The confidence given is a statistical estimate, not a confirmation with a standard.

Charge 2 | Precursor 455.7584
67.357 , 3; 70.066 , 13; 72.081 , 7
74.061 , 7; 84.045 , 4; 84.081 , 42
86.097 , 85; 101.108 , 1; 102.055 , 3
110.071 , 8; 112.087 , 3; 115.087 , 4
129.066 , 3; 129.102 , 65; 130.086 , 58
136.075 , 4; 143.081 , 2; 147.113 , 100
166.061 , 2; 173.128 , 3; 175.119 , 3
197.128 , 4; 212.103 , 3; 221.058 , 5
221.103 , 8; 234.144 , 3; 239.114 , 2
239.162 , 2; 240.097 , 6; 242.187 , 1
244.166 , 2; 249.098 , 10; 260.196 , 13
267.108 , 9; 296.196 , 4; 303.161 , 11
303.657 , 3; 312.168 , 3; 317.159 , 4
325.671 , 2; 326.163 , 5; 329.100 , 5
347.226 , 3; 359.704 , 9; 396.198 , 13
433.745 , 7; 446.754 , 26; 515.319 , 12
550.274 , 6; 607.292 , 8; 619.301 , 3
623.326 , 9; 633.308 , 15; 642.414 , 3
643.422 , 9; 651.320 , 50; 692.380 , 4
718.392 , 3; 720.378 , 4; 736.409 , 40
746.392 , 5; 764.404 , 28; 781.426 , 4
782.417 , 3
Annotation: {"147.113": "y1 +K", "260.196": "y2 +I", "515.319": "y5 +PGT", "240.097": "b2 +[-17.0265]-QQ", "396.198": "b3 +R", "550.274": "b5 +PG", "651.320": "b6 +T", "326.163": "b6^2", "764.404": "b7 +I", "129.102": "y1-18", "130.086": "y1-17", "242.187": "y2-18", "633.308": "b6-18", "317.159": "b6-18^2", "746.392": "b7-18", "84.045": "a1", "212.103": "a2", "623.326": "a6", "736.409": "a7", "446.754": "parent-18^2", "70.066": "imm. P", "74.061": "imm. T", "84.081": "imm. K-17", "86.097": "imm. L/I", "101.108": "imm. K", "112.087": "imm. R-17"}
Peptide: [-17.0265]-QQRPGTIK (prob. 0.99)
Mods: cyclisation to pyroglutamate on the N-terminus
Monoisotopic mass: 909.5032 Da
Error: -1.1 ppm
Matched intensity: 78%
Bond coverage: 5 of 7
Precursor neutral mass: 909.502 Da
Stretches of unproven order: Q1-Q2, P4-G5

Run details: Material from Homo sapiens was analysed. Conditions of this sample: strain: M9-ENL1; material: cell lysate; extract: neutravidin pull-down with biotinylated micheliolide probe. The peptides result from digestion with trypsin. The measurements used Q Exactive Plus as the mass spectrometer and HCD for fragmentation.